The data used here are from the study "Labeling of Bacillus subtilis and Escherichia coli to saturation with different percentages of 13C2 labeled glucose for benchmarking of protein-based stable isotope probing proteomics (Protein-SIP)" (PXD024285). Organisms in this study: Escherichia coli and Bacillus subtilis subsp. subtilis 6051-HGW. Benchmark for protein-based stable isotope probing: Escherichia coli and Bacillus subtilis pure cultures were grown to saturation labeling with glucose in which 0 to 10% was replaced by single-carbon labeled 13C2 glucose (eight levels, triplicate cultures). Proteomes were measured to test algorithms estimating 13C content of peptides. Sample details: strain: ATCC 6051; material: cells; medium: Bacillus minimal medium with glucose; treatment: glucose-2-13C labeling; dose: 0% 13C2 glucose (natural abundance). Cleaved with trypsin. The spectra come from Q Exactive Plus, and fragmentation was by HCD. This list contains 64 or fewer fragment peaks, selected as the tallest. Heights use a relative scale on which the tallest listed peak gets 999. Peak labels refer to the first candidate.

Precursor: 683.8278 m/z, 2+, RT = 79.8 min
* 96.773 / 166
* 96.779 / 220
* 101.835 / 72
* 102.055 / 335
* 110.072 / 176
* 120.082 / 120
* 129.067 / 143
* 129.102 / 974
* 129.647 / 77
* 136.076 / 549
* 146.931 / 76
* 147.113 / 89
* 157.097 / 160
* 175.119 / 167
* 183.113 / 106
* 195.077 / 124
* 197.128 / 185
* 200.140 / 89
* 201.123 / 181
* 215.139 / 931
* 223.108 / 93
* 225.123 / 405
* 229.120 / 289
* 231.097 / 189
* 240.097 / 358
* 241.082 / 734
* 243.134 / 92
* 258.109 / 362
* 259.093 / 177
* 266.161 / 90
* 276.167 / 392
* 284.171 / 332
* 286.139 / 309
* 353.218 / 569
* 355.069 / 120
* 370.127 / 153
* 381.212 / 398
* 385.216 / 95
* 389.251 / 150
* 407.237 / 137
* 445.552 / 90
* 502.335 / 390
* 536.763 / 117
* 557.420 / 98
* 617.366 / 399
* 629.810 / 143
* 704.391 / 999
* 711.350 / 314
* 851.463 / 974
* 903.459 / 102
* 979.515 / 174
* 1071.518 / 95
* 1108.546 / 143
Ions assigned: 102.06 [a1] | 120.08 [imm. F] | 175.12 [y1] | 231.10 [a2] | 241.08 [b2-H2O] | 259.09 [b2] | 276.17 [y2] | 370.13 [b3-H2O] | 389.25 [y3] | 502.34 [y4] | 617.37 [y5] | 704.39 [y6] | 851.46 [y7] | 979.52 [y8]
Call: EEEQFSDLLTR 0.99
Chemical formula: C58H91N15O23
Mass error: -0.1 ppm
Share of listed intensity explained: 37%
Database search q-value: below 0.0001
Source protein: Glutamate synthase [NADPH] large chain (gltA, P39812)
Organism: Bacillus subtilis
Measured neutral mass: 1365.641 Da
Residues whose order the peaks leave open: none